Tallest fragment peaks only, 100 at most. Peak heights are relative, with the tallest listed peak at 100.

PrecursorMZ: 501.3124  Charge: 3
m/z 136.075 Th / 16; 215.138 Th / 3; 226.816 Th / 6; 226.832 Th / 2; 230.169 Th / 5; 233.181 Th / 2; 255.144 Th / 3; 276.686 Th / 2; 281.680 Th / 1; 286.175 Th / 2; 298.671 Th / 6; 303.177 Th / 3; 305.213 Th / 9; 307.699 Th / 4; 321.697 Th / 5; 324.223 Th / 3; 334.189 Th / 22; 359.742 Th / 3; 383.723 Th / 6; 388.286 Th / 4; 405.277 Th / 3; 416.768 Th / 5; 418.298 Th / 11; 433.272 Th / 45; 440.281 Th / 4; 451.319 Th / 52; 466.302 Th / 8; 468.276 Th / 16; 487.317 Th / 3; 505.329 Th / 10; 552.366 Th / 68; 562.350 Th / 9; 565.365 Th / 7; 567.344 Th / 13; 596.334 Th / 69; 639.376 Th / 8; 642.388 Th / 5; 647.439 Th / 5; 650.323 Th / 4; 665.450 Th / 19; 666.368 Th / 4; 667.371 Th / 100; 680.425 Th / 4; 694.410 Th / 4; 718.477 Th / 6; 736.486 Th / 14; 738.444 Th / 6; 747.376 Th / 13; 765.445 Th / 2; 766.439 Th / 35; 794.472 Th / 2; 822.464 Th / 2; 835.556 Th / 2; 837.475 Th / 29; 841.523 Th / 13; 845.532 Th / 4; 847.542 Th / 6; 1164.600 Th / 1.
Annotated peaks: 451.319 = y1+ | 552.366 = y2+ | 276.686 = y2++ | 665.450 = y3+ | 736.486 = y4+ | 835.556 = y5+ | 433.272 = b1+ | 596.334 = b2+ | 667.371 = b3+ | 766.439 = b4+ | 837.475 = b5+ | 647.439 = y3-H2O+ | 324.223 = y3-H2O++ | 718.477 = y4-H2O+ | 359.742 = y4-H2O++ | 405.277 = a1+ | 639.376 = a3+ | 738.444 = a4+ | 215.138 = internal LT | 286.175 = internal ALT | 136.075 = imm Y | 305.213 = whole tag
Best candidate: [TMTpro]-QYAVALTK[TMTpro]
Chance of being right: 0.99
Could also be: none found
Modified residues: a TMTpro tag on the N-terminus and a TMTpro tag on K8; Calculated mass: 1500.9161 Da; Intensity explained: 70%; Cleavages seen: 7 of 7; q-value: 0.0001; Protein's organism: Bdellovibrio bacteriovorus; Stretches of unproven order: none

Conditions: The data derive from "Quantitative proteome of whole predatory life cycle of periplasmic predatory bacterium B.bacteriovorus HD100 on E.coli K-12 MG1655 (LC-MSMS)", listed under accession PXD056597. Sample species: Bdellovibrio bacteriovorus HD100. Conditions of this sample: strain: HD100 and K-12 MG1655; material: cell pellet; genotype: wild type; medium: Ca/HEPES buffer. The sample was digested using trypsin. Which instrument? Orbitrap Fusion Lumos.